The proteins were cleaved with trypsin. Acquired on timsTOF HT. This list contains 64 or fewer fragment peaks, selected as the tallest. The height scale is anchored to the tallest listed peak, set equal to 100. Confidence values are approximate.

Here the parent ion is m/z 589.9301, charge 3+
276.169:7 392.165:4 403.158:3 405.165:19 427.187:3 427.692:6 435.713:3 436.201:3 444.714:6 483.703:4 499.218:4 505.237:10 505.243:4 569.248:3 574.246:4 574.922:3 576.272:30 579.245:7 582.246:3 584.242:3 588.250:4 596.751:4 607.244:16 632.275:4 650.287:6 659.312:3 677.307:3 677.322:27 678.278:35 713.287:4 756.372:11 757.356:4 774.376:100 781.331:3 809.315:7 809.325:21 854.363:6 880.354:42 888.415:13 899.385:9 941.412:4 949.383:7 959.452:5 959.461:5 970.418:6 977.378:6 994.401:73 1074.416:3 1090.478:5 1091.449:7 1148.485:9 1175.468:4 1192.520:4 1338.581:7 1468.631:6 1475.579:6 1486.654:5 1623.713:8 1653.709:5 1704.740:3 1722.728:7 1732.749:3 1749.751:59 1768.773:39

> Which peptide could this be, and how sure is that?
SGHMGHAMANPTANDTR
Assignment confidence: near certain
Runners-up: none in contention

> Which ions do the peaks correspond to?
276.169 is y2 +TR, 505.237 is y4 +ND, 576.272 is y5 +A, 677.322 is y6 +T, 774.376 is y7 +P, 888.415 is y8 +N, 444.714 is y8 2+, 959.452 is y9 +A, 1090.478 is y10 +M, 1486.654 is y14, 1623.713 is y15 +H, 607.244 is b6, 678.278 is b7 +A, 809.315 is b8 +M, 405.165 is b8 2+, 880.354 is b9 +A, 994.401 is b10 +N, 1091.449 is b11 +P, 1192.520 is b12 +T, 596.751 is b12 2+, 632.275 is b13 2+ +A, 659.312 is y6-H2O, 756.372 is y7-H2O, 757.356 is y7-NH3, 435.713 is y8-H2O 2+, 436.201 is y8-NH3 2+, 1338.581 is y13-NH3, 1468.631 is y14-H2O, 977.378 is b10-NH3, 1074.416 is b11-NH3, 1175.468 is b12-NH3, 588.250 is b12-NH3 2+, 1475.579 is b15-NH3, 579.245 is a6, 650.287 is a7, 584.242 is precursor-NH3 3+, 499.218 is int. PTAND

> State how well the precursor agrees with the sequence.
Calc. m/z 589.9265, error +6.1 ppm.

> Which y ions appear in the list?
y2, y4, y5, y6, y7, y8, y9, y10, y14 and y15.